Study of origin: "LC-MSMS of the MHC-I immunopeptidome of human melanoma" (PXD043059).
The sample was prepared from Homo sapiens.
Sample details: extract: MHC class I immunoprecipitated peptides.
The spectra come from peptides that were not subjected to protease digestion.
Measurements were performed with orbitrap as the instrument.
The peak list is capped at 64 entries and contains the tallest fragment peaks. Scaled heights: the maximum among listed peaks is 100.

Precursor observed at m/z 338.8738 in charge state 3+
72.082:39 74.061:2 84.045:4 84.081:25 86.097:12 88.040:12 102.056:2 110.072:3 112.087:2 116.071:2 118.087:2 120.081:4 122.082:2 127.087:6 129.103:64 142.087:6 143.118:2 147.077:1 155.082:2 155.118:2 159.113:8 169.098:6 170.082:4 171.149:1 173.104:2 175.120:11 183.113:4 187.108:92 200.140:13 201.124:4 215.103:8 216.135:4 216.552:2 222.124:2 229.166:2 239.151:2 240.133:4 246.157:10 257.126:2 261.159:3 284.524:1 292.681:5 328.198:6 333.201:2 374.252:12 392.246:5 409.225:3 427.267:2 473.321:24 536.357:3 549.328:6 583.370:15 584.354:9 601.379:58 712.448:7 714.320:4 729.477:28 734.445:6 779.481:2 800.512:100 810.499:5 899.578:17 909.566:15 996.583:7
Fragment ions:
175.120,y1 +R
246.157,y2 +A
374.252,y3 +K
473.321,y4 +V
601.379,y5 +Q
729.477,y6 +K
800.512,y7 +A
899.578,y8 +V
215.103,b2 +DV
584.354,y5-17
292.681,y5-17^2
712.448,y6-17
392.246,y7-17^2
88.040,a1
187.108,a2
333.201,parent-17^3
200.140,AK internal
328.198,AKQ internal
427.267,VAKQ internal
72.082,immonium V
84.045,immonium Q-17
84.081,immonium K-17
112.087,immonium R-17
Proposed peptide: DVAKQVKAR - secure
PTMs: none | Monoisotopic mass: 1013.5982 Da | Bond coverage: 8 of 8 | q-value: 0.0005 | Organism: Homo sapiens | Observed mass: 1013.600 Da | Residues the ladder does not order: none